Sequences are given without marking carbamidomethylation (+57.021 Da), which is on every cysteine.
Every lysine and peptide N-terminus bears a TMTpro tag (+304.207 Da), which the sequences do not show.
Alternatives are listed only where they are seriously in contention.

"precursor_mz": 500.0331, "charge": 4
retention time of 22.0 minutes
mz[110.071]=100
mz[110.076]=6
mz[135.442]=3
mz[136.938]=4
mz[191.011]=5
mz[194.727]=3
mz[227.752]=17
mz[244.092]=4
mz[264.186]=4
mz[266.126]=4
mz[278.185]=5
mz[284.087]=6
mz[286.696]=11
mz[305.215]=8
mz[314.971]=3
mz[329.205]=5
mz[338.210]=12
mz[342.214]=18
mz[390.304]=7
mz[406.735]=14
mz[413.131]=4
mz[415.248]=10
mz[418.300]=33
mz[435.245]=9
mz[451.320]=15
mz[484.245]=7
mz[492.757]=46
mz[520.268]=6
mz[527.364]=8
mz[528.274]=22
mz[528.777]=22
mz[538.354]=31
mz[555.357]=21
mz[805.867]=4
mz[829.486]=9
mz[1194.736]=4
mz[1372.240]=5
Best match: IHQEGDALPGHSK (0.99)
PTMs: only the fixed ones
Molecular formula: C75[13C]14H143N21[15N]4O26
Mass error: +2.3 ppm
Intensity explained: 82%
Backbone bonds with an ion: 11 of 12
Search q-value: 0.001
From protein: Lysine-rich nucleolar protein 1 (KNOP1, Q1ED39)
Position in protein: 218-230
Taxon: Homo sapiens
Observed mass: 1996.103 Da
Residues the ladder does not order: P9-G10
What each peak is:
| m/z | ion |
|---|---|
| 110.071 | imm(H) |
| 244.092 | internal GDA |
| 266.126 | internal HQ |
| 278.185 | b2^2 |
| 305.215 | cleaved tag |
| 329.205 | y3-18^2 |
| 338.210 | y3^2 |
| 342.214 | b3^2 |
| 390.304 | a1 |
| 406.735 | b4^2 |
| 415.248 | y5^2 |
| 418.300 | b1 |
| 435.245 | b5^2 |
| 451.320 | y1 |
| 484.245 | b6-17^2 |
| 492.757 | b6^2 |
| 527.364 | a2 |
| 528.274 | b7^2 |
| 528.777 | b7^2 isotope |
| 538.354 | y2 |
| 555.357 | b2 |
| 829.486 | y5 |

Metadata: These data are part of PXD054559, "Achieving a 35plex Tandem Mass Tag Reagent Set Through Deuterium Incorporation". The sample derives from Homo sapiens. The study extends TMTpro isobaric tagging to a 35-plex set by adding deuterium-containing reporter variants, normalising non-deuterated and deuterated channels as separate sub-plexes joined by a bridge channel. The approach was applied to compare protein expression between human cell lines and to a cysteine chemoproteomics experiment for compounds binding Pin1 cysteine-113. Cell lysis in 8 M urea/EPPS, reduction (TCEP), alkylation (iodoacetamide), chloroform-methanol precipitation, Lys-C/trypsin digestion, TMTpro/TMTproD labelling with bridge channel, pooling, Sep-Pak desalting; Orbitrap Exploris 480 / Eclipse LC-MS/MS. Experimental condition: material: cells. The proteins were cleaved with trypsin. The method of fragmentation was HCD.